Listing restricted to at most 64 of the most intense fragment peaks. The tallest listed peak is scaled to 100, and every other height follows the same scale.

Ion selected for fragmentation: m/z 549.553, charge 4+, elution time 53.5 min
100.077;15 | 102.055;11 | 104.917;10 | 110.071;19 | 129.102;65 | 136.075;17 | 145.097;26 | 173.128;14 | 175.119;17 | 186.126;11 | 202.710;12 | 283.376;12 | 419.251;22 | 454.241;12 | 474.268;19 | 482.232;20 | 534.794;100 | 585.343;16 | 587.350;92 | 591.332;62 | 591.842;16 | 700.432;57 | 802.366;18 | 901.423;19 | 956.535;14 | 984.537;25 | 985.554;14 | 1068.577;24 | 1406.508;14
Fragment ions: 102.06: E immonium | 110.07: H immonium | 145.10: a2 | 175.12: y1 | 419.25: y7++ | 474.27: y4 | 534.79: y10++ | 587.35: y5 | 591.33: y11++ | 700.43: y6 | 802.37: b7 | 1068.58: y10
Putative peptide: ATEGKWEVLIGSSHILTPTR [90%]
Mods: none | From protein: Syntaxin-binding protein 2 (STXBP2, Q15833) | Location: 556-575 | Taxon: Homo sapiens | Measured neutral mass: 2194.183 Da | Residues the ladder does not order: A1-E7, V8-L9, G11-S13, T17-T19

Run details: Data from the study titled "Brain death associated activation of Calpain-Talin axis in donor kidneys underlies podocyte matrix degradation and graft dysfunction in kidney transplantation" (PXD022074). The sample derives from Homo sapiens. Conditions of this sample: run type: fraction series; material: kidney cortex biopsy, pooled; fraction: gel slice 11. The protease here was trypsin. Instrument = Q Exactive HF.